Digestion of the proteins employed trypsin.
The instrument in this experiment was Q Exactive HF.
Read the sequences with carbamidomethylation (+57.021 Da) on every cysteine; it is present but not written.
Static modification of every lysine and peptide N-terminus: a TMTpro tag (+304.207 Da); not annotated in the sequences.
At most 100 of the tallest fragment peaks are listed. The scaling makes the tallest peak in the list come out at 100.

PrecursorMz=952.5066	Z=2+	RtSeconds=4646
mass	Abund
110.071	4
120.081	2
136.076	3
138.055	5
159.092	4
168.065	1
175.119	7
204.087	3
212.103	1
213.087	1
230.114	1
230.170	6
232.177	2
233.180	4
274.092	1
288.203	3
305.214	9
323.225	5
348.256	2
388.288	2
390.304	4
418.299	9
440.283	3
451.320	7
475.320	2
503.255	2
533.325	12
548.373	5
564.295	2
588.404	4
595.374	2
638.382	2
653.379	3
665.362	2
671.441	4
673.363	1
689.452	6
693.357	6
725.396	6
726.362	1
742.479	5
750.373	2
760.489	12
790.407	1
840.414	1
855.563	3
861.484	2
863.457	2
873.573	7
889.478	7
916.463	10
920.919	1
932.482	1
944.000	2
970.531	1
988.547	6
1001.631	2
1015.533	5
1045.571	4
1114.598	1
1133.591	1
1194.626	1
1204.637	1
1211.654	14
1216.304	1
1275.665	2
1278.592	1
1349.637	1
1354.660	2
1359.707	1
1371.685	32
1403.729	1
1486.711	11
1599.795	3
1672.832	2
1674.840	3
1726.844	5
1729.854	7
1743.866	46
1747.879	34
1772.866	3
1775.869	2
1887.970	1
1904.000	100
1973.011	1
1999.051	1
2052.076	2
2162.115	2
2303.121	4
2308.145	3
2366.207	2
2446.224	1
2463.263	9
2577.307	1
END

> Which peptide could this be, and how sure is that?
LDCPVVGWQQELR, probability 99%

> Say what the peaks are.
175.119  y1 +R
288.203  y2 +L
673.363  y5 +QQE
916.463  y7 +GW
1015.533  y8 +V
1114.598  y9 +V
1211.654  y10 +P
1371.685  y11 +C
1486.711  y12 +D
418.299  b1 +L
533.325  b2 +D
693.357  b3 +C
790.407  b4 +P
889.478  b5 +V
988.547  b6 +V
1045.571  b7 +G
1359.707  b9 +WQ
1194.626  y10-NH3
1354.660  y11-NH3
970.531  b6-H2O
390.304  a1
665.362  a3
861.484  a5
944.000  parent-NH3++
1904.000  parent
159.092  W immonium
305.214  cleaved tag

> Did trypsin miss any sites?
No missed cleavages.

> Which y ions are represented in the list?
y1, y2, y5, y7, y8, y9, y10, y11 and y12.